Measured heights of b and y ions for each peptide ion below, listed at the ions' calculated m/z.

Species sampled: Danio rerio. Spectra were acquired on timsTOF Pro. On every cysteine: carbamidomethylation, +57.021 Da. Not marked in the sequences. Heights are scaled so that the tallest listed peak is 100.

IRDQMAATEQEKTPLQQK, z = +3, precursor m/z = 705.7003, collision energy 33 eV
393.700|32.6 [b7++]
403.230|40.2 [y3]
444.224|66.3 [b8++]
508.745|100.0 [b9++]
513.278|29.3 [b4]
516.314|31.5 [y4]
550.309|44.6 [y9++]
572.774|71.7 [b10++]
613.367|23.9 [y5]
614.830|96.7 [y10++]
637.296|50.0 [b11++]
644.318|10.9 [b5]
665.354|53.3 [y11++]
714.414|23.9 [y6]
715.356|23.9 [b6]
751.867|12.0 [b13++]
786.393|50.0 [b7]
800.393|43.5 [b14++]
842.509|29.3 [y7]
856.935|9.8 [b15++]
865.941|62.0 [y15++]
887.440|46.7 [b8]
920.965|41.3 [b16++]
923.454|15.2 [y16++]
971.552|34.8 [y8]
984.994|43.5 [b17++]
1001.505|37.0 [y17++]
1016.483|43.5 [b9]
1099.611|32.6 [y9]
1144.542|38.0 [b10]
1273.584|9.8 [b11]
1502.727|22.8 [b13]

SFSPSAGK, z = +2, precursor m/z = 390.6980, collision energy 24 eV
235.108|28.6 [b2]
275.171|16.7 [y3]
322.140|8.6 [b3]
362.203|38.5 [y4]
459.256|61.1 [y5]
546.288|100.0 [y6]
693.357|7.6 [y7]

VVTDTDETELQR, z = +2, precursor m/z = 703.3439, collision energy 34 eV
199.144|23.6 [b2]
300.192|61.8 [b3]
303.178|52.8 [y2]
415.219|44.9 [b4]
416.262|41.6 [y3]
516.266|100.0 [b5]
545.304|83.2 [y4]
631.293|39.3 [b6]
646.352|94.4 [y5]
760.336|10.1 [b7]
775.394|69.7 [y6]
861.384|48.3 [b8]
890.421|51.7 [y7]
990.426|25.9 [b9]
991.469|80.9 [y8]
1106.496|74.2 [y9]
1207.544|24.7 [y10]
1306.612|24.7 [y11]

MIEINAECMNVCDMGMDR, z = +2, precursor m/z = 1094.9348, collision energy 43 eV
245.132|48.0 [b2]
290.146|76.0 [y2]
374.174|36.0 [b3]
421.186|50.7 [y3]
478.208|77.3 [y4]
487.258|74.7 [b4]
601.301|36.0 [b5]
609.248|36.0 [y5]
672.339|70.7 [b6]
724.275|44.0 [y6]
801.381|54.7 [b7]
884.306|80.0 [y7]
961.412|12.0 [b8]
983.374|100.0 [y8]
1092.452|34.7 [b9]
1097.417|45.3 [y9]
1228.458|12.0 [y10]
1305.564|29.3 [b11]
1517.531|14.7 [y12]

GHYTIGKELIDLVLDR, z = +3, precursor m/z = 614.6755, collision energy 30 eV
290.146|40.0 [y2]
358.151|67.1 [b3]
403.230|12.9 [y3]
443.725|25.7 [b8++]
459.199|35.7 [b4]
500.267|91.4 [b9++]
502.298|62.8 [y4]
572.283|38.6 [b5]
614.322|45.7 [b11++]
615.382|100.0 [y5]
629.304|42.8 [b6]
635.872|45.7 [y11++]
670.864|57.1 [b12++]
730.409|77.1 [y6]
742.938|32.9 [y13++]
757.399|12.9 [b7]
824.469|35.7 [y14++]
843.493|82.9 [y7]
956.578|30.0 [y8]
1085.620|40.0 [y9]
1270.737|50.0 [y11]

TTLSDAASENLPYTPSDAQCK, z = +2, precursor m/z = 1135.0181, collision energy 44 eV
316.187|29.2 [b3]
435.202|52.1 [y3]
589.283|100.0 [b6]
660.320|81.2 [b7]
805.351|93.8 [y7]
906.399|41.7 [y8]
1069.462|66.7 [y9]
1103.521|87.5 [b11]
1166.515|18.8 [y10]
1363.638|22.9 [b13]
1464.685|22.9 [b14]